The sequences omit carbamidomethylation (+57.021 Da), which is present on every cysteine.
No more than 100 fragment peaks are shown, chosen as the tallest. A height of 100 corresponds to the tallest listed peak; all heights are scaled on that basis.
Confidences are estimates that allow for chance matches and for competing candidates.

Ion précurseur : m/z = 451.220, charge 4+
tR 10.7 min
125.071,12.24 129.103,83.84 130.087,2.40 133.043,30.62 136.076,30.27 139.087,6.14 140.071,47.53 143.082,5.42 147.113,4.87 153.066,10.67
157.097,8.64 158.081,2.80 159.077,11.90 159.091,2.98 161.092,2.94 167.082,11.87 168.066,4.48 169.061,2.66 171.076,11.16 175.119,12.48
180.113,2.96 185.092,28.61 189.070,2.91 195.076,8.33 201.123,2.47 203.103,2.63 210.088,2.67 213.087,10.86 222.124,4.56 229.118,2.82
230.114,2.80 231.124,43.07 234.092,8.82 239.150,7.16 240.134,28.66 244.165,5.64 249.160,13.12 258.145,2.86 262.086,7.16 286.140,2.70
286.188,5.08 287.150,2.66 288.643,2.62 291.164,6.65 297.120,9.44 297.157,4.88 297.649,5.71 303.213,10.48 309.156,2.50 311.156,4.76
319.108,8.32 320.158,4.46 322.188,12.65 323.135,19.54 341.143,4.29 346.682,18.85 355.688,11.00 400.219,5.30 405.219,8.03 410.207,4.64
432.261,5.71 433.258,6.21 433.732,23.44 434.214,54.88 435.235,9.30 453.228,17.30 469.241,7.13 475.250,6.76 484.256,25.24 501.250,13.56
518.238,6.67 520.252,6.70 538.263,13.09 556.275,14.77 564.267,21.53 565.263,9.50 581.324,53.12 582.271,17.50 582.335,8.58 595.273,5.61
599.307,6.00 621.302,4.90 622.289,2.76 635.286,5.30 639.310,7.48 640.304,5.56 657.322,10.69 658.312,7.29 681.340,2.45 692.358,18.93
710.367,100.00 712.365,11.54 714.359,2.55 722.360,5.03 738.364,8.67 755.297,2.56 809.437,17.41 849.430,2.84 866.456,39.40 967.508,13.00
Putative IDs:
* ETQKSTCTGVEMFRK (confidence 0.99)
Bond coverage: 10 of 14 | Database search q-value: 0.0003 | Residues whose order the peaks leave open: E1-Q3, S5-T6, M12-F13
Assignments: 129.10 y1-H2O | 130.09 y1-NH3 | 133.04 Imm-C(cam) | 147.11 y1 | 203.10 a2 | 213.09 b2-H2O | 240.13 internal-TGV-H2O | 258.15 internal-TGV | 286.14 internal-GVE | 286.19 y2-NH3 | 291.16 y4++ | 303.21 y2 | 319.11 internal-CTG | 341.14 b3-H2O | 346.68 y5-H2O++ | 355.69 y5++ | 405.22 y6++ | 433.26 y3-NH3 | 433.73 y7++ | 469.24 b4-H2O | 475.25 y8-H2O++ | 484.26 y8++ | 556.28 b5-H2O | 564.27 y9++ | 581.32 y4 | 657.32 b6-H2O | 658.31 y11++ | 692.36 y5-H2O | 710.37 y5 | 722.36 y12++ | 809.44 y6 | 849.43 y7-NH3 | 866.46 y7 | 967.51 y8

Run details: The proteins underwent trypsin digestion. The fragmentation method was HCD, and the measurements were made on Q Exactive.